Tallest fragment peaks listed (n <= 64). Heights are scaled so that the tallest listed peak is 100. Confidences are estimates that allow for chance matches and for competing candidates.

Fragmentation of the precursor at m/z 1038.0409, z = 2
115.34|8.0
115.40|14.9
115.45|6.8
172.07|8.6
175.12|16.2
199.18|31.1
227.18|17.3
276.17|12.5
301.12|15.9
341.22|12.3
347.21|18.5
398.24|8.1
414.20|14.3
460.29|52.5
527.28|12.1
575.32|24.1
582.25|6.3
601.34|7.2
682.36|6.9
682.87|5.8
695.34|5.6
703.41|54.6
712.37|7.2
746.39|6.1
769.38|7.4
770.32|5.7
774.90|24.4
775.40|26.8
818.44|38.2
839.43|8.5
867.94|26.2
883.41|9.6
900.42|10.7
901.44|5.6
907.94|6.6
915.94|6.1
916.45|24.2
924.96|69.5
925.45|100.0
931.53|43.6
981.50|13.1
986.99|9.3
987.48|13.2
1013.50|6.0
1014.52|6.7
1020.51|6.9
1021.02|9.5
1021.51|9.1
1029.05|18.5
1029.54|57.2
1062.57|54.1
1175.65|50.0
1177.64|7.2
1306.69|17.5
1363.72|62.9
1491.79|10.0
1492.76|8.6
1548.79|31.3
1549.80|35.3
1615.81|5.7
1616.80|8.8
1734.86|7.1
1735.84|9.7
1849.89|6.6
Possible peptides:
* LINGEGQGMLMLDKDLATR (0.99)
Calculated monoisotopic mass: 2074.0551 Da; Share of listed intensity explained: 84%; Bonds covered: 18 of 18; Species: Nitratidesulfovibrio vulgaris; Precursor neutral mass: 2074.067 Da; Stretches of unproven order: none
Ion assignments: 172.07 internal-NG | 175.12 y(1) | 199.18 a(2) | 227.18 b(2) | 276.17 y(2) | 301.12 internal-NGE | 341.22 b(3) | 347.21 y(3) | 398.24 b(4) | 414.20 internal-INGE | 460.29 y(4) | 527.28 b(5) | 575.32 y(5) | 682.36 y(12)^2 | 695.34 b(7)-NH3 | 703.41 y(6) | 712.37 b(7) | 746.39 y(13)^2 | 769.38 b(8) | 774.90 y(14)^2 | 775.40 y(14)^2 iso1 | 818.44 y(7) | 839.43 y(15)^2 | 867.94 y(16)^2 | 883.41 b(9)-NH3 | 900.42 b(9) | 915.94 y(17)-H2O^2 | 916.45 y(17)-NH3^2 | 924.96 y(17)^2 | 925.45 y(17)^2 iso1 | 931.53 y(8) | 981.50 y(18)^2 | 1029.54 precursor-NH3^2 | 1062.57 y(9) | 1175.65 y(10) | 1306.69 y(11) | 1363.72 y(12) | 1548.79 y(14) | 1549.80 y(14) iso1 | 1734.86 y(16)

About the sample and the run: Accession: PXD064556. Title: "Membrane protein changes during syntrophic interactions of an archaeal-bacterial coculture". The study covers Nitratidesulfovibrio vulgaris str. Hildenborough and Methanococcus maripaludis S2. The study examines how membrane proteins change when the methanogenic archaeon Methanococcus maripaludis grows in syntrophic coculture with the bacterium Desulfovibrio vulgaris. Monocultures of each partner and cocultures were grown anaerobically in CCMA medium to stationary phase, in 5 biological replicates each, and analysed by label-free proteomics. Experimental condition: material: whole cells; medium: CCMA medium, anaerobic, 37 °C; time: stationary phase. Proteolytic enzyme: trypsin. Mass spectrometer: Orbitrap Exploris 480. Fragmentation method: HCD.